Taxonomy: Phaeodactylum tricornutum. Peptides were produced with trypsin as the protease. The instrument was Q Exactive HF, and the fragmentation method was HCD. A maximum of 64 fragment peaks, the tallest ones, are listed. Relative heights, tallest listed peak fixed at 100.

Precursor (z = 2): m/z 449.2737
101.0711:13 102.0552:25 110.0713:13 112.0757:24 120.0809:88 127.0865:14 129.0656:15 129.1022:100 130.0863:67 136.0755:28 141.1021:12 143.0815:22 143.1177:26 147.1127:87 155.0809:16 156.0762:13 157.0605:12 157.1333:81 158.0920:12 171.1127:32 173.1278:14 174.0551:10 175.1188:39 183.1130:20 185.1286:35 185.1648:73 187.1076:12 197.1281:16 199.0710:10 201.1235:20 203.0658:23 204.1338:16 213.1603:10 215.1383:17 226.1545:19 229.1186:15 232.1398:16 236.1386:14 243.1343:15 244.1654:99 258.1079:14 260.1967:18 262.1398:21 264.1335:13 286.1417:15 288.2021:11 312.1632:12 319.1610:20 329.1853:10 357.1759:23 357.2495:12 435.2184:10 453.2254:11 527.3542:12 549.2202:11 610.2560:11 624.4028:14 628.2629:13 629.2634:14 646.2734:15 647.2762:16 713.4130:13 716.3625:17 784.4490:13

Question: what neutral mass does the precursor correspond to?
896.533 Da [(m/z − 1.00728) × 2].

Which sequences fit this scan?
#1 IAAGEVLPK: fairly confident

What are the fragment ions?
147.1127 is y1, 244.1654 is y2, 357.2495 is y3, 713.4130 is y7, 784.4490 is y8, 185.1286 is b2, 129.1022 is y1-H2O, 130.0863 is y1-NH3, 226.1545 is y2-H2O, 157.1333 is a2, 258.1079 is internal-AGE, 286.1417 is internal-GEV, 357.1759 is internal-AGEV, 102.0552 is Imm-E

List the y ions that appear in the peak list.
y1, y2, y3, y7 and y8.

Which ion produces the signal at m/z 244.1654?
Assignment for m/z 244.1654: y2, i.e. the last 2 residues (PK), charge 1+.